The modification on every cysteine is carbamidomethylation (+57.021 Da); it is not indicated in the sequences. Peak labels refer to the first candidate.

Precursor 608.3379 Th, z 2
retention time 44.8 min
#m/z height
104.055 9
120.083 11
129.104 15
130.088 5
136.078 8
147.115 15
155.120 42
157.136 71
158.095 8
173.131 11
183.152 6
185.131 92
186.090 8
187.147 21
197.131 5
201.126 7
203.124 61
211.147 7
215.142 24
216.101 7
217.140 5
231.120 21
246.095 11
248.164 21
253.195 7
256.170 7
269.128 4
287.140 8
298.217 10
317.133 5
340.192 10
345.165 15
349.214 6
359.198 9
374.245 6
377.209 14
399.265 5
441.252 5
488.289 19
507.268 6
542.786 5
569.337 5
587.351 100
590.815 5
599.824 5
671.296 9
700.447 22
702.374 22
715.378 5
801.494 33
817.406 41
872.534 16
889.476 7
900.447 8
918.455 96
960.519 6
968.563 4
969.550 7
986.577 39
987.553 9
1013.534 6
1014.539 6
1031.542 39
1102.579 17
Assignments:
147.115: y1
248.164: y2
377.209: y3
587.351: y5
702.374: y6
817.406: y7
918.455: y8
1031.542: y9
1102.579: y10
185.131: b2
298.217: b3
399.265: b4
129.104: y1-H2O
130.088: y1-NH3
359.198: y3-H2O
569.337: y5-H2O
900.447: y8-H2O
1013.534: y9-H2O
507.268: y9-H2O^2
542.786: y10-H2O^2
157.136: a2
599.824: p-NH3^2
183.152: int PI-CO
187.147: int IT-CO
197.131: int IT-H2O
211.147: int PI
215.142: int IT
340.192: int PIE
1014.539: y9-H2O isotope
Match: LAITDDPIETK
Certainty: 99%
Mods: none; Molecular formula: C53H90N12O20; Theoretical neutral mass: 1214.6394 Da; Share of listed intensity explained: 60%; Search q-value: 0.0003; Source protein: Prephenate dehydratase (pheA, A0A1D2L6V8); Location: 185-195; Precursor neutral mass: 1214.661 Da; Order not shown by the fragments: P7-I8
Another precursor seems to contribute: VMNATLVNNLK, 2+, precursor 608.85. Ions: b2 231.120, b3 345.165, y3 374.245, y4 488.289, y6 700.447, y7 801.494, y8 872.534, y9 986.577

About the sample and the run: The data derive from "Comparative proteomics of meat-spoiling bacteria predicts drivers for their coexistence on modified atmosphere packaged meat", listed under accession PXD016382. Sample details: material: bacterial cells; medium: meat simulation medium; time: exponential growth phase. Proteolysis was carried out with trypsin. For these measurements the instrument was Q Exactive HF-X and fragmentation was done by HCD.